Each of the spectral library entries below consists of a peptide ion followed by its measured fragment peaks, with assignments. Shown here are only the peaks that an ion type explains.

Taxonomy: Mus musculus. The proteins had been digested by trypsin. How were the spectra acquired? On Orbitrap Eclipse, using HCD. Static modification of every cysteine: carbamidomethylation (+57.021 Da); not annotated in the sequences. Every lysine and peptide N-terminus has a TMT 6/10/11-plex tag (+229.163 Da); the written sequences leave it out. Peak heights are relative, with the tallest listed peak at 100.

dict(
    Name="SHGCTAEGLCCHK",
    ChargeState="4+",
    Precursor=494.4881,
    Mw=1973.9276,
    peakList=[(110.071,37.5,"immonium H"),(133.043,13.8,"immonium C(cam)"),(227.634,21.7,"b(2)++"),(230.170,100.0,"whole tag"),(256.145,8.7,"b(3)++"),(257.171,6.8,"y(2)++"),(289.207,7.1,"a(1)+"),(317.202,12.5,"b(1)+"),(376.275,54.1,"y(1)+"),(377.679,5.2,"b(5)-H2O++"),(454.260,9.7,"b(2)+"),(511.281,8.5,"b(3)+"),(513.333,13.2,"y(2)+"),(673.362,6.4,"y(3)+")]
)
Certainty: 99%

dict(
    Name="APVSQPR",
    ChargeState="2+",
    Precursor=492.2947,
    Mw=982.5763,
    peakList=[(112.087,3.7,"immonium R-NH3"),(158.092,13.1,"y(1)-NH3+"),(169.133,21.9,"internal-PV-CO"),(175.119,14.8,"y(1)+"),(197.128,17.0,"internal-PV"),(216.098,5.2,"internal-SQ"),(230.170,100.0,"whole tag"),(255.145,69.5,"y(2)-NH3+"),(266.150,6.4,"internal-PVS-H2O"),(272.172,26.6,"y(2)+"),(273.212,48.1,"a(1)+"),(284.160,13.4,"internal-PVS"),(301.207,75.1,"b(1)+"),(383.203,3.6,"y(3)-NH3+"),(398.260,12.8,"b(2)+"),(400.230,4.4,"y(3)+"),(412.219,19.1,"internal-PVSQ"),(469.333,16.7,"a(3)+"),(470.236,2.5,"y(4)-NH3+"),(487.262,11.9,"y(4)+"),(497.328,35.6,"b(3)+"),(556.365,7.4,"a(4)+"),(566.349,16.9,"b(4)-H2O+"),(584.360,32.2,"b(4)+"),(586.330,7.3,"y(5)+"),(665.373,4.2,"y(6)-H2O+"),(666.356,10.2,"y(6)-NH3+"),(683.382,69.2,"y(6)+"),(684.423,12.9,"a(5)+"),(694.407,5.9,"b(5)-H2O+"),(712.418,16.8,"b(5)+")]
)
Certainty: 99%

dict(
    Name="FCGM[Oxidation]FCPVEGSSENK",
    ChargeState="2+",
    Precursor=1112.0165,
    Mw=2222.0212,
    peakList=[(120.081,2.8,"immonium F"),(133.043,2.1,"immonium C(cam)"),(230.170,100.0,"whole tag"),(326.171,2.7,"internal-PVE"),(349.244,12.1,"a(1)+"),(357.159,3.3,"internal-CPV"),(376.276,13.1,"y(1)+"),(377.238,13.6,"b(1)+"),(473.292,1.7,"y(2)-NH3+"),(490.319,8.0,"y(2)+"),(509.274,8.0,"a(2)+"),(537.269,10.9,"b(2)+"),(566.295,3.7,"a(3)+"),(594.291,11.6,"b(3)+"),(619.361,3.2,"y(3)+"),(677.327,8.8,"b(4)-CH4SO+"),(706.394,5.0,"y(4)+"),(741.323,1.4,"b(4)+"),(793.426,2.1,"y(5)+"),(824.396,4.5,"b(5)-CH4SO+"),(850.447,5.0,"y(6)+"),(979.490,3.8,"y(7)+"),(984.427,6.2,"b(6)-CH4SO+"),(1175.611,3.0,"y(9)+")]
)
Certainty: 99%

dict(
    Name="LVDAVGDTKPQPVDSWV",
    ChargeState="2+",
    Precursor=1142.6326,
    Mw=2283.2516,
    peakList=[(159.092,4.4,"immonium W"),(230.170,100.0,"whole tag"),(312.155,8.6,"internal-PVD"),(315.259,17.5,"a(1)+"),(343.254,27.0,"b(1)+"),(399.187,5.5,"internal-PVDS"),(414.327,3.4,"a(2)+"),(442.322,10.0,"b(2)+"),(557.349,40.1,"b(3)+"),(628.386,15.7,"b(4)+"),(631.361,3.5,"internal-GDTK"),(679.408,6.3,"b(9)++"),(684.424,3.5,"internal-TKPQ"),(699.460,3.3,"a(5)+"),(702.345,3.0,"y(6)+"),(727.454,7.0,"b(5)+"),(784.475,2.7,"b(6)+"),(791.963,4.8,"b(11)++"),(899.502,14.6,"b(7)+"),(947.536,1.8,"b(14)++"),(1000.552,3.1,"b(8)+")]
)
Certainty: 99%

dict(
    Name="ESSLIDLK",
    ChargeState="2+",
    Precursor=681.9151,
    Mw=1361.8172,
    peakList=[(201.123,2.3,"internal-SL"),(230.170,87.9,"whole tag"),(331.218,23.7,"a(1)+"),(342.202,2.0,"internal-LID"),(359.213,37.3,"b(1)+"),(359.249,1.9,"y(1)-NH3+"),(376.275,39.7,"y(1)+"),(418.249,9.5,"a(2)+"),(428.233,1.8,"b(2)-H2O+"),(446.244,21.7,"b(2)+"),(489.359,90.8,"y(2)+"),(505.281,14.0,"a(3)+"),(515.266,6.6,"b(3)-H2O+"),(533.276,47.2,"b(3)+"),(604.386,31.2,"y(3)+"),(618.365,23.2,"a(4)+"),(628.350,9.3,"b(4)-H2O+"),(646.360,50.7,"b(4)+"),(672.910,8.6,"parent-H2O++"),(717.470,19.3,"y(4)+"),(731.450,6.1,"a(5)+"),(759.444,25.5,"b(5)+"),(830.554,8.0,"y(5)+"),(856.459,4.9,"b(6)-H2O+"),(874.471,100.0,"b(6)+"),(917.586,9.3,"y(6)+"),(959.560,2.7,"a(7)+"),(987.555,14.8,"b(7)+"),(1004.617,16.8,"y(7)+")]
)
Certainty: 99%

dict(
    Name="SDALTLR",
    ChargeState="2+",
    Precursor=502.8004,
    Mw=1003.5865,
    peakList=[(112.087,6.5,"immonium R-NH3"),(157.108,3.3,"y(1)-H2O+"),(158.092,23.2,"y(1)-NH3+"),(175.119,100.0,"y(1)+"),(185.128,3.1,"internal-AL"),(187.144,23.1,"internal-LT-CO"),(197.128,3.9,"internal-LT-H2O"),(215.139,12.5,"internal-LT"),(230.170,55.7,"whole tag"),(268.166,5.6,"internal-ALT-H2O"),(271.177,17.7,"y(2)-NH3+"),(286.176,6.4,"internal-ALT"),(288.203,11.1,"y(2)+"),(317.202,9.8,"b(1)+"),(372.224,10.5,"y(3)-NH3+"),(389.251,7.5,"y(3)+"),(401.203,3.1,"internal-DALT"),(432.229,88.9,"b(2)+"),(475.272,12.2,"a(3)+"),(493.795,6.3,"parent-H2O++"),(555.361,3.7,"y(5)-H2O+"),(573.372,77.0,"y(5)+"),(588.356,23.0,"a(4)+"),(616.351,77.7,"b(4)+"),(671.374,3.0,"y(6)-NH3+"),(688.399,9.8,"y(6)+"),(689.403,12.7,"a(5)+"),(699.388,34.0,"b(5)-H2O+"),(717.398,37.1,"b(5)+")]
)
Certainty: 90%